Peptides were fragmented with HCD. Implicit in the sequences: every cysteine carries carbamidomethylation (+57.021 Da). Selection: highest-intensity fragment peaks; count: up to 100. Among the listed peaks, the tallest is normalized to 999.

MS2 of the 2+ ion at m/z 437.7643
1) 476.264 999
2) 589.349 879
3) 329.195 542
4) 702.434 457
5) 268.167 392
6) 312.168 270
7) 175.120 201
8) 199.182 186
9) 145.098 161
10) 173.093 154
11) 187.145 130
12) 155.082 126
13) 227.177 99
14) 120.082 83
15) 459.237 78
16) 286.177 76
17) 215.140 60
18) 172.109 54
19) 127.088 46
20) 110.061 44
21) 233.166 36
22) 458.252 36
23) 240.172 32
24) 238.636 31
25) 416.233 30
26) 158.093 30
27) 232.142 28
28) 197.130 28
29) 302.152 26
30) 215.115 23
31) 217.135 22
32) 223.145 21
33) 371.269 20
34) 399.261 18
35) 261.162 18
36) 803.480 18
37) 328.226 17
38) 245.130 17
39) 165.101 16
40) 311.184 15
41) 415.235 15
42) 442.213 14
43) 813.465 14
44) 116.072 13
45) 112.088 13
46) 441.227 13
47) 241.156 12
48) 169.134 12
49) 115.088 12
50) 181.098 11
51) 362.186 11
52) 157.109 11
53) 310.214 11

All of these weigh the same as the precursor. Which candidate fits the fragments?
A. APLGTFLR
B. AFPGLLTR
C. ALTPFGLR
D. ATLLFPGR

Which one? D, ATLLFPGR. Matched b and y fragment ions: 2 for A, 2 for B, 4 for C and 11 for D.

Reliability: 99%
Labelled peaks: {"imm. R-NH3": 112.09, "imm. F": 120.08, "a2": 145.10, "b2-H2O": 155.08, "y1-H2O": 157.11, "y1-NH3": 158.09, "b2": 173.09, "y1": 175.12, "internal-TL-CO": 187.15, "internal-TL-H2O": 197.13, "internal-LL-CO": 199.18, "y2-NH3": 215.12, "internal-TL": 215.14, "internal-FP-CO": 217.14, "internal-LL": 227.18, "y2": 232.14, "internal-LF-CO": 233.17, "y4^2": 238.64, "internal-FP": 245.13, "internal-LF": 261.16, "b3-H2O": 268.17, "b3": 286.18, "internal-FPG": 302.15, "internal-TLL-H2O": 310.21, "y3-H2O": 311.18, "y3-NH3": 312.17, "internal-TLL": 328.23, "y3": 329.20, "a4": 371.27, "b4": 399.26, "internal-LFPG": 415.24, "y4-H2O": 458.25, "y4-NH3": 459.24, "y4": 476.26, "y5": 589.35, "y6": 702.43, "y7": 803.48}